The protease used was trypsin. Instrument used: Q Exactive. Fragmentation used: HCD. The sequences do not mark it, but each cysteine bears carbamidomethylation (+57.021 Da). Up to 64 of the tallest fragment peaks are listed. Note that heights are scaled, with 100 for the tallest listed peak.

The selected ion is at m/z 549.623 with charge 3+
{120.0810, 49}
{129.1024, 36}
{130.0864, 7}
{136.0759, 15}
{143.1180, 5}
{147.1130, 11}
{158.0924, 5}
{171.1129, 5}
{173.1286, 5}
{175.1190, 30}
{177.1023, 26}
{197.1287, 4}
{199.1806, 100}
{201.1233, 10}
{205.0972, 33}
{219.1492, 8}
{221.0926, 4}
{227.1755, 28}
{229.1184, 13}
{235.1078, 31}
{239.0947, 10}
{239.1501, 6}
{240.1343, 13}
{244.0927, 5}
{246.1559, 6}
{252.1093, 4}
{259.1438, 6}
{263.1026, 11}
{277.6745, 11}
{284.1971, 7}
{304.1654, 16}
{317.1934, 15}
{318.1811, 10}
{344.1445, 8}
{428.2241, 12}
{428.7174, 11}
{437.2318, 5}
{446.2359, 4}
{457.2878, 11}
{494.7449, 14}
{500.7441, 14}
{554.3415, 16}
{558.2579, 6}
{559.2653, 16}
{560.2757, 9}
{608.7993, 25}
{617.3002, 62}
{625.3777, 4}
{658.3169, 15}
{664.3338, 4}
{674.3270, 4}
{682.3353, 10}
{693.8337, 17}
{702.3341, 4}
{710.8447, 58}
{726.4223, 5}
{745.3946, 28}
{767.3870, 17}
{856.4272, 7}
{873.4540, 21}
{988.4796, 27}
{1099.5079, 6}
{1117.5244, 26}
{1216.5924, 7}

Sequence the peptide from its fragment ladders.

Since the precursor at m/z 549.623 has charge 3+, its neutral mass is 1645.847 Da.

y series (read from the C-terminus; start 19.018, water plus a proton):
y1 175.1190: +156.1012 = R
y2 246.1559: +71.0369 = A
y3 317.1934: +71.0375 = A
y4 446.2359: +129.0425 = E
y5 560.2757: +114.0398 = N
y6 617.3002: +57.0245 = G
y7 745.3946: +128.0944 = K
y8 873.4540: +128.0594 = Q
y9 988.4796: +115.0256 = D
y10 1117.5244: +129.0448 = E
y11 1216.5924: +99.0680 = V
Remaining mass between the last y ion and MH+: 430.26 = a gap, left open

The b series is read from the N-terminus and starts from a proton (1.007):
b2 227.1755: +226.1682 = tentatively L/I + L/I
b3 284.1971: +57.0216 = G

Given the precursor mass, the b ion at 284.1971 and the y ion at 1216.5924 break bonds that are 147.07 apart: F

Together the steps give [226.1682]GFVEDQKGNEAAR, with each open stretch written as its mass.

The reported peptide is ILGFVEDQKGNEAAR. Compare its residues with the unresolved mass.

- IL: calculated 226.168, observed 226.1682
Total: 1645.842 Da calculated, 1645.847 Da from the precursor.

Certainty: secure
Marked peaks: 120.0810 Imm-F, 143.1180 internal-LG-CO, 158.0924 y1-NH3+, 171.1129 internal-LG, 175.1190 y1+, 177.1023 internal-GF-CO, 199.1806 a2+, 201.1233 internal-VE-CO, 205.0972 internal-GF, 227.1755 b2+, 229.1184 internal-VE, 244.0927 internal-DQ, 246.1559 y2+, 284.1971 b3+, 304.1654 internal-GFV, 317.1934 y3+, 318.1811 internal-LGF, 344.1445 internal-VED, 428.2241 y4-H2O+, 428.7174 y8-NH3++, 437.2318 y8++, 446.2359 y4+, 494.7449 y9++, 559.2653 y10++, 560.2757 y5+, 608.7993 y11++, 617.3002 y6+, 682.3353 y12++, 702.3341 y13-NH3++, 710.8447 y13++, 745.3946 y7+, 767.3870 y14++, 856.4272 y8-NH3+, 873.4540 y8+, 988.4796 y9+, 1099.5079 y10-H2O+, 1117.5244 y10+, 1216.5924 y11+
Further peaks fit a co-eluting peptide: HNVTKPVVSYIAGVTAPPGKR, 4+, precursor 548.56. Ions: 252.1093 b2+, 457.2878 y4+, 554.3415 y5+, 625.3777 y6+, 726.4223 y7+